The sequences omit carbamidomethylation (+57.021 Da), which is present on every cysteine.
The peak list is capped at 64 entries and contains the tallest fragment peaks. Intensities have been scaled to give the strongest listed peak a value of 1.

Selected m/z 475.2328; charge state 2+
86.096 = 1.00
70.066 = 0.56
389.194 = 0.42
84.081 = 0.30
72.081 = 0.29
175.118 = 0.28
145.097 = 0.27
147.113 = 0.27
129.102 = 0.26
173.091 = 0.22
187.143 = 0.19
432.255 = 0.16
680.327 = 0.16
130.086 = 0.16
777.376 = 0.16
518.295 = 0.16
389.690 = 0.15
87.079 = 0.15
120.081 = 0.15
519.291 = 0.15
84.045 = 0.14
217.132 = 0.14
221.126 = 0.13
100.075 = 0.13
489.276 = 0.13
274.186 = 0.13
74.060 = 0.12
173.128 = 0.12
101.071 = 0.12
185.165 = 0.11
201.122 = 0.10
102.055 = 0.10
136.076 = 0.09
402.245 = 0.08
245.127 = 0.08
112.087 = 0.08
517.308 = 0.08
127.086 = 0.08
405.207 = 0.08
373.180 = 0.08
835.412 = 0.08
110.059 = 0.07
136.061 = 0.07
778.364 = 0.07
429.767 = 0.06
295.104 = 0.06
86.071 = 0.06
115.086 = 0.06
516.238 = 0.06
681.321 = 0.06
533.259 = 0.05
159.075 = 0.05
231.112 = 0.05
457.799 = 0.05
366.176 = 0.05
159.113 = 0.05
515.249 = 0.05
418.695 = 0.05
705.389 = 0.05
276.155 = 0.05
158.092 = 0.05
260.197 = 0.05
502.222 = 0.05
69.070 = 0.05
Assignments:
147.113	y1 +K
276.155	y2 +E
533.259	y4 +QE
680.327	y5 +F
777.376	y6 +P
389.194	y6^2
173.091	b2 +AT
129.102	y1-H2O
130.086	y1-NH3
515.249	y4-H2O
516.238	y4-NH3
145.097	a2
70.066	imm(P)
74.060	imm(T)
84.045	imm(E-H2O)
84.081	imm(K-NH3)
101.071	imm(Q)
102.055	imm(E)
120.081	imm(F)
Candidates, best first: {"ATPFQEEK": 0.98}
PTMs: none | Molecular formula: C42H64N10O15 | Mass error: -4.4 ppm | Share of listed intensity explained: 41% | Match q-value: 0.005 | Protein's organism: Saccharomyces cerevisiae | Neutral mass: 948.451 Da

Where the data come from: Organism of origin: Saccharomyces cerevisiae. Sample conditions: strain: S288c (ATCC 204508); material: tryptic digest of whole cells with spiked-in protein digests; spike-in mixture: sample 1. The protein sample was treated with trypsin for digestion. Fragmentation was carried out by HCD, with Q Exactive as the instrument.